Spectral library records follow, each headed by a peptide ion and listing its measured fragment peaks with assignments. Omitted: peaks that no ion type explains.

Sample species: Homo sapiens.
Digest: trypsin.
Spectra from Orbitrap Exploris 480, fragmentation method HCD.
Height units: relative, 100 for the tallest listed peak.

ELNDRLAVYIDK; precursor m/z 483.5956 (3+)
129.102/80 "y1-H2O"
130.086/37 "y1-NH3"
136.076/81 "imm Y"
147.113/57 "y1"
200.139/25 "internal LN-CO"
215.139/46 "a2"
225.123/11 "b2-H2O"
228.135/11 "internal LN"
244.129/14 "y2-H2O"
262.140/100 "y2"
375.224/34 "y3"
538.287/55 "y4"
546.806/15 "y9++"
603.827/35 "y10++"
610.292/70 "b5-H2O"
637.357/21 "y5"
723.377/33 "b6-H2O"
794.415/49 "b7-H2O"
893.483/11 "b8-H2O"
Match confidence: very high